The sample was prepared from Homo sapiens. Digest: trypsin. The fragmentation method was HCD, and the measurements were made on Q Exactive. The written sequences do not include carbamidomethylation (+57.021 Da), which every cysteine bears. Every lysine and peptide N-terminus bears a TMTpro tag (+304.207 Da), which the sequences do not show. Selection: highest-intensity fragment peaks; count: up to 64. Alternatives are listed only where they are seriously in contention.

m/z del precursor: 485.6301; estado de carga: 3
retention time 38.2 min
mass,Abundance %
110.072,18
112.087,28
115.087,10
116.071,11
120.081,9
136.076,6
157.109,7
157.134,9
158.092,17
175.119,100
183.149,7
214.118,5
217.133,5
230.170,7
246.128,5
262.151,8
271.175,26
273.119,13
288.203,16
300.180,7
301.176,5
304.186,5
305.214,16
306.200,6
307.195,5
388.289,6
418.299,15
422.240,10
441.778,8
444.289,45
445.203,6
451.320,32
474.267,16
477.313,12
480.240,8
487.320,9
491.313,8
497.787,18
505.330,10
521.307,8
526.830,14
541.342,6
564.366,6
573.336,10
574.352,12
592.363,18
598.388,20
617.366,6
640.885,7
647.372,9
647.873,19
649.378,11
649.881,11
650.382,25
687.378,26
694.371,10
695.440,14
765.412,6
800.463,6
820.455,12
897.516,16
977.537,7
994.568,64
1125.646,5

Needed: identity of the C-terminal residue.
The residue is arginine (R).

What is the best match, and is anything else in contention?
RPPINVAIDR
P(correct): 0.99
Close rivals: none found

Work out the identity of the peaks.
175.119: y1, 994.568: y9, 112.087: immonium R-NH3, 271.175: b2-NH3^2, 687.378: y6, 497.787: y9^2, 158.092: y1-NH3, 305.214: tag ion, 474.267: y4, 897.516: y8, 526.830: b7^2, 273.119: y2-NH3, 573.336: y5, 422.240: int(PPIN), 441.778: b5^2, 491.313: b6^2, 521.307: int(PPINV), 977.537: y9-NH3, 157.109: y1-H2O, 640.885: b9^2, 800.463: y7, 541.342: b2-NH3, 214.118: int(NV)

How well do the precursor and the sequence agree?
The error is -0.4 ppm relative to the theoretical m/z of 485.6303.